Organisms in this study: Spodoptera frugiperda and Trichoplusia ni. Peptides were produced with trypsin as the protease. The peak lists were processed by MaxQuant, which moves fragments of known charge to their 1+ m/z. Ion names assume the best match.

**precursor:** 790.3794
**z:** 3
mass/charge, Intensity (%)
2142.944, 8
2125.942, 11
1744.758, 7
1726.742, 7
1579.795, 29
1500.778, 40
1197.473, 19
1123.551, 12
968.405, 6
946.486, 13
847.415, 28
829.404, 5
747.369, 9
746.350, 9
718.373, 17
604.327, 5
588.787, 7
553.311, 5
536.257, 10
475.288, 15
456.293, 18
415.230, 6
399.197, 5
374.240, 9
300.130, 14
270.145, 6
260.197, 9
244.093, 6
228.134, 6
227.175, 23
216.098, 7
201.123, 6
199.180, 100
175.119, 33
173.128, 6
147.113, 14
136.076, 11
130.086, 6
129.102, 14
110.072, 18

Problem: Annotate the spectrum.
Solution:
- imm. H, 110.07
- y1-H2O, 129.10
- y1-NH3, 130.09
- y1, 147.11
- a2, 199.18
- internal-TN, 216.10
- b2, 227.18
- internal-IN, 228.13
- internal-EN, 244.09
- y2, 260.20
- internal-NGQ, 300.13
- y3, 374.24
- internal-NGQV, 399.20
- y4, 475.29
- b11-H2O 2+, 588.79
- y5, 604.33
- y6, 718.37
- y7-H2O, 829.40
- y7, 847.42
- y8, 946.49
- y15-H2O, 1726.74
- y15, 1744.76
- y19-NH3, 2125.94
- y19, 2142.94

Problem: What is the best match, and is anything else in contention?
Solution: LINGQVHSETDNDVENETNLK, very high

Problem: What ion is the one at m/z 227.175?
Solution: That peak, m/z 227.175, is b2: the first 2 residues (LI), charge 1+.

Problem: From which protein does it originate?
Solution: non-specific serine/threonine protein kinase (LOC118264197, A0A9R0CXI5, Spodoptera frugiperda), residues 404 to 424 (other genes whose proteins hold it: 1).